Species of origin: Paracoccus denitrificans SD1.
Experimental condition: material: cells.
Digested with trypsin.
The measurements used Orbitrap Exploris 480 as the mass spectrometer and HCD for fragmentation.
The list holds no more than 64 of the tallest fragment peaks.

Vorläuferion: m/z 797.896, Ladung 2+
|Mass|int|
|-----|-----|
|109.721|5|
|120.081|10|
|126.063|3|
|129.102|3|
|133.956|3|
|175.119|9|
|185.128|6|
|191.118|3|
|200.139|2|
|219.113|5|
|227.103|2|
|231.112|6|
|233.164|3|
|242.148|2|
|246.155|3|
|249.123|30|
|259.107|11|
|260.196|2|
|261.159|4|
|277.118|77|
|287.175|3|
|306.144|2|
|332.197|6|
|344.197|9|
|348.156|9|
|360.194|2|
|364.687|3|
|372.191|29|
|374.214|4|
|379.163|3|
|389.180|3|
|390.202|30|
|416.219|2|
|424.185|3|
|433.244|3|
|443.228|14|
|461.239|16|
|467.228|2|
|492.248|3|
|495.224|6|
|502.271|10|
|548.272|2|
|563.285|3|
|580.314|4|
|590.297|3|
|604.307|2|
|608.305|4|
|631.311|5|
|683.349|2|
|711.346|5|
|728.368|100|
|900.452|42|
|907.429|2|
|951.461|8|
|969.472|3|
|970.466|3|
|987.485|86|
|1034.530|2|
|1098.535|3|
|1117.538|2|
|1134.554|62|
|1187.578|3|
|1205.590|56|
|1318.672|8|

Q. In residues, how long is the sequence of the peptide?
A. Residues: 14.

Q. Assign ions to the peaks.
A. 120.081: imm. F | 175.119: y1 | 185.128: int IA | 191.118: int AF-CO | 219.113: int AF | 227.103: int PE | 233.164: int FI-CO | 246.155: y2 | 249.123: a2 | 259.107: b2-H2O | 261.159: int FI | 277.118: b2 | 306.144: int AFS | 332.197: int FIA | 372.191: b3-H2O | 374.214: y3 | 390.202: b3 | 433.244: a4 | 443.228: b4-H2O | 461.239: b4 | 502.271: y4 | 580.314: a5 | 590.297: b5-H2O | 608.305: b5 | 631.311: y5 | 711.346: y6-NH3 | 728.368: y6 | 900.452: y8 | 969.472: y9-H2O | 970.466: y9-NH3 | 987.485: y9 | 1134.554: y10 | 1187.578: y11-H2O | 1205.590: y11 | 1318.672: y12

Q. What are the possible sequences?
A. EFIAFSTAPEQQAR [almost certain]

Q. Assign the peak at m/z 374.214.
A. Ion: y3. m/z: 374.214. Corresponds to the last 3 residues (QAR), charge 1+.

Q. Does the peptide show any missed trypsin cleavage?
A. The peptide contains none.